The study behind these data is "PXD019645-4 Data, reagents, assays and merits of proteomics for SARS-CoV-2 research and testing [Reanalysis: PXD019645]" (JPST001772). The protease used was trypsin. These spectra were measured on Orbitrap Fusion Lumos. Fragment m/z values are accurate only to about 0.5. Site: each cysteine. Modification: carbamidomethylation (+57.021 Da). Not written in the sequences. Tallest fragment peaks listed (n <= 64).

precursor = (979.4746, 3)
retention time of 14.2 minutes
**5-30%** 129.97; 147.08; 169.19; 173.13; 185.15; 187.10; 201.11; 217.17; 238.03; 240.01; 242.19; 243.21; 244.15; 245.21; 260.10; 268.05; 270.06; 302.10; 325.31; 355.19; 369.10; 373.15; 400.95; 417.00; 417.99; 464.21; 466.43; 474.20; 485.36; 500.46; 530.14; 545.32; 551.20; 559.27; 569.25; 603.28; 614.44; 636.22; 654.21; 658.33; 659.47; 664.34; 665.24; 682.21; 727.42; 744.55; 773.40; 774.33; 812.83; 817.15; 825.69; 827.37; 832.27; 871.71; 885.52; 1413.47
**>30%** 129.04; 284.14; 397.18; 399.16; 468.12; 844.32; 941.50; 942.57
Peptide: LKLEQDMTTVDEGDEGSM(ox)PADIATLLK
Confidence in the match: 0.65
Alternative assignments: LKLEQDM(ox)TTVDEGDEGSMPADIATLLK (0.35)
Assigned peaks (best match): 941.50: y9; 129.04: y1-18; 942.57: y9 isotope; 844.32: y8; 545.32: y5; 474.20: y4; 260.10: y2; 355.19: b3; 242.19: b2 or y2-18; 373.15: y3; 658.33: y6; 727.42: b6; 773.40: y7; 832.27: y16(2+); 147.08: y1; 187.10: y3(2+); 827.37: y8-17